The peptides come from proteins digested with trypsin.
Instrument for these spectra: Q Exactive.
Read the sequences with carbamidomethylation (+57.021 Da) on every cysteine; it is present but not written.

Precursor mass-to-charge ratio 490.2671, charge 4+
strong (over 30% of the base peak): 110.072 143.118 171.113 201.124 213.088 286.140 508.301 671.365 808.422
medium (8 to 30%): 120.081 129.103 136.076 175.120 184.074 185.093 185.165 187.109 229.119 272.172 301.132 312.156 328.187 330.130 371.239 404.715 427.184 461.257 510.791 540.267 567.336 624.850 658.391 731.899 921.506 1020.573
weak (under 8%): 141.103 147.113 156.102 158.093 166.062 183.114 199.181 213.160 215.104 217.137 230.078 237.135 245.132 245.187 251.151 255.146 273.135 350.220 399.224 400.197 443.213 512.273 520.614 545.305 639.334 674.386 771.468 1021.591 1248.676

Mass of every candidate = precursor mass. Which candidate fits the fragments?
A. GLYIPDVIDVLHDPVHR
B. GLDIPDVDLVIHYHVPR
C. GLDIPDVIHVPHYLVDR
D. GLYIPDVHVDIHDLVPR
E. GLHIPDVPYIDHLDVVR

Answer: B

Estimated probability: 0.99
Marked peaks: 110.07: H immonium | 136.08: Y immonium | 143.12: a2 | 158.09: y1-NH3 | 171.11: b2 | 175.12: y1 | 185.09: int PD-CO | 185.17: int LV-CO | 187.11: int DV-CO | 201.12: int LD-CO | 213.09: int PD | 213.16: int LV | 215.10: int DV | 229.12: int LD | 237.14: int HV | 251.15: int IH | 255.15: y2-NH3 | 272.17: y2 | 273.14: int HY-CO | 286.14: b3 | 301.13: int HY | 312.16: int PDV | 328.19: int VDL | 330.13: int DVD | 350.22: int VIH | 371.24: y3 | 399.22: b4 | 400.20: int YHV | 404.72: y6++ | 427.18: int PDVD | 443.21: int DVDL | 461.26: y7++ | 508.30: y4 | 510.79: y8++ | 520.61: y13+++ | 540.27: int PDVDL | 567.34: y9++ | 624.85: y10++ | 639.33: int PDVDLV | 671.37: y5 | 674.39: y11++ | 731.90: y12++ | 808.42: y6 | 921.51: y7 | 1020.57: y8 | 1248.68: y10